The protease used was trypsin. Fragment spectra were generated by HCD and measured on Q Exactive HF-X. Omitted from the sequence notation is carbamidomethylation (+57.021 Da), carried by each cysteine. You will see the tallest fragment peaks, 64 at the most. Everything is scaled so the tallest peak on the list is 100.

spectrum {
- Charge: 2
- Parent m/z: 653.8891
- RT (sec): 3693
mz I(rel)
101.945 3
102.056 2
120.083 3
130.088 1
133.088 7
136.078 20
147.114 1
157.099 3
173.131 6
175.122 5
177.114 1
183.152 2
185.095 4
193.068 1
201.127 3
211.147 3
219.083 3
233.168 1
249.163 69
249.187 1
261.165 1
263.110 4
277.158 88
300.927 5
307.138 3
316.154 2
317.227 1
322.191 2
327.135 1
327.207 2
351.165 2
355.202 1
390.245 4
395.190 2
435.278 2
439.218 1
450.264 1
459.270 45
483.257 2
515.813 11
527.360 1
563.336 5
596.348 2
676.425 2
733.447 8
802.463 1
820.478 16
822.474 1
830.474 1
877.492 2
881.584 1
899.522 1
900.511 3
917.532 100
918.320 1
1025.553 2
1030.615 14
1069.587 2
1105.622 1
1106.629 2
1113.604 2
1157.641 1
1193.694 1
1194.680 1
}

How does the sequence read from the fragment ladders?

Since the precursor at m/z 653.8891 has charge 2+, its neutral mass is 1305.764 Da.

y fragments, read from the C-terminus, starting with one water and one proton (19.018):
y1 175.122: +156.104 = R
y2 322.191: +147.069 = F
y3 435.278: +113.087 = L/I
y4 563.336: +128.058 = Q
y5 676.425: +113.089 = L/I
y6 733.447: +57.022 = G
y7 820.478: +87.031 = S
y8 917.532: +97.054 = P
y9 1030.615: +113.083 = L/I
y10 1193.694: +163.079 = Y
Remainder from the last y ion to MH+: 113.08 = L/I

b ladder from the N-terminus, baseline proton = 1.007:
b2 277.158: +276.151 = a gap, perhaps L/I + Y
b3 390.245: +113.087 = L/I

The peptide assignment is LYLPSGLQLFR, for which the calculated mass is 1305.745 Da. These steps cannot tell L from I.

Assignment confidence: very strong, 99%
Matched peaks:
m/z 175.122: y1
m/z 322.191: y2
m/z 435.278: y3
m/z 563.336: y4
m/z 676.425: y5
m/z 733.447: y6
m/z 820.478: y7
m/z 917.532: y8
m/z 459.270: y8++
m/z 1030.615: y9
m/z 515.813: y9++
m/z 1193.694: y10
m/z 277.158: b2
m/z 390.245: b3
m/z 802.463: y7-H2O
m/z 899.522: y8-H2O
m/z 900.511: y8-NH3
m/z 450.264: y8-H2O++
m/z 249.163: a2
m/z 157.099: int. PS-CO
m/z 183.152: int. LP-CO
m/z 185.095: int. PS
m/z 211.147: int. LP
m/z 233.168: int. LF-CO
m/z 261.165: int. LF
m/z 355.202: int. LPSG
m/z 596.348: int. PSGLQL
m/z 120.083: imm(F)
m/z 136.078: imm(Y)